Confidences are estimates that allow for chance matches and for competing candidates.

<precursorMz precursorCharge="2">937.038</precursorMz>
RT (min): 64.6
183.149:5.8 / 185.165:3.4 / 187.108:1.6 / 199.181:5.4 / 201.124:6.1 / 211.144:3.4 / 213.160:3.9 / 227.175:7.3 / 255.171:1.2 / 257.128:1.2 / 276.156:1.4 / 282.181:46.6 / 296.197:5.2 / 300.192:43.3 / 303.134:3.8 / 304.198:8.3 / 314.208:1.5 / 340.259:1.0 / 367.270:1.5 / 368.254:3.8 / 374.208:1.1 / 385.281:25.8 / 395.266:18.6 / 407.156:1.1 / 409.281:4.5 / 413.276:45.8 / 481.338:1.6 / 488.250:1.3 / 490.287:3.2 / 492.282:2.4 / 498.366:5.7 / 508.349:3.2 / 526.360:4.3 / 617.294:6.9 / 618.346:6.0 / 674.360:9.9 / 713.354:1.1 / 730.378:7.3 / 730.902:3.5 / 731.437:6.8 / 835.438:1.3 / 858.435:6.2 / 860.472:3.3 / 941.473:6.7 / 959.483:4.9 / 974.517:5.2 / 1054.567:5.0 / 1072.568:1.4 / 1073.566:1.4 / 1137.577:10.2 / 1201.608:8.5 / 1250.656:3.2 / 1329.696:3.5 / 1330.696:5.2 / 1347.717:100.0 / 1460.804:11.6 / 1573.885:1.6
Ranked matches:
#1 LSVIIPIYNEIQTIEK (0.99)
Elemental formula: C87H145N19O26
Monoisotopic mass: 1872.0608 Da
Backbone bonds with an ion: 12 of 15
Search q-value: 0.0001
Order taken from the database: L1-S2, T13-I14, E15-K16
What each peak is:
mz,ion
183.15,internal IP-28
185.17,internal VI-28
187.11,internal SV
199.18,internal II-28
201.12,b2
211.14,internal IP
213.16,internal VI
227.18,internal II
276.16,y2
282.18,b3-18
300.19,b3
374.21,internal PIY
385.28,a4
395.27,b4-18
407.16,internal YNE
413.28,b4
488.25,internal PIYN
490.29,y4
498.37,a5
508.35,b5-18
526.36,b5
617.29,internal PIYNE
618.35,y5
674.36,y11^2
730.38,internal PIYNEI
730.90,y12^2
731.44,y6
860.47,y7
974.52,y8
1137.58,y9
1250.66,y10
1329.70,y11-18
1330.70,y11-17
1347.72,y11
1460.80,y12
1573.89,y13

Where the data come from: Sample origin: Synechocystis sp. PCC 6803 substr. GT-I. Sample details: strain: PCC 6803 substrain GT-I; material: cells; medium: BG-11; setting: turbidostat photobioreactor, artificial day-night light regime, 7% CO2. Digestion: trypsin. Mass spectrometer: Q Exactive HF. Fragmentation method: HCD.